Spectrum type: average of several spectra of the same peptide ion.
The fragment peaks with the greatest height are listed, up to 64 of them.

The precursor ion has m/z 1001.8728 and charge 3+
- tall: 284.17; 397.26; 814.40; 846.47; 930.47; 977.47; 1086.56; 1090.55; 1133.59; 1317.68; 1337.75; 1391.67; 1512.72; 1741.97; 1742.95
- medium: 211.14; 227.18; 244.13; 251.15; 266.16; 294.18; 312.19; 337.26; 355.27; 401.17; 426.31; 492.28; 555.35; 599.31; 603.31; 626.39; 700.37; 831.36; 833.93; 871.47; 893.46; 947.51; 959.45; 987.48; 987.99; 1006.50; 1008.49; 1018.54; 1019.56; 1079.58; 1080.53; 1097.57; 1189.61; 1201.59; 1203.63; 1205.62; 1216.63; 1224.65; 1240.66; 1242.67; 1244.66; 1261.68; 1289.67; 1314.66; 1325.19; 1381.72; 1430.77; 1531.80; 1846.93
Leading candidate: KLLAEAGYTADKPLTIN(deam)LLYNTSDLHK, 99%
PTMs: deamidation on N17 | Elemental formula: C136H219N33O43 | Calculated monoisotopic mass: 3002.5965 Da | Intensity explained: 56% | Cleavages seen: 18 of 26
What each peak is:
211.14 → internal PL
227.18 → internal LL
244.13 → internal DK
251.15 → internal LH
266.16 → y2-H2O+
284.17 → y2+
294.18 → internal PLT-H2O
312.19 → internal PLT
337.26 → b3-H2O+
355.27 → b3+
397.26 → y3+
426.31 → b4+
555.35 → b5+
599.31 → y5+
626.39 → b6+
700.37 → y6+
814.40 → y7+
846.47 → b8+
947.51 → b9+
959.45 → y8-H2O+
977.47 → y8+
1018.54 → b10+
1019.56 → b10+ isotope
1079.58 → y19++
1090.55 → y9+
1133.59 → b11+
1189.61 → y21++
1203.63 → y10+
1216.63 → y22-NH3++
1244.66 → b12-NH3+
1261.68 → b12+
1289.67 → y23++
1325.19 → y24++
1381.72 → y25++
1742.95 → y15+

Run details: The analysed material came from Escherichia coli. MS2 fragmentation method: HCD.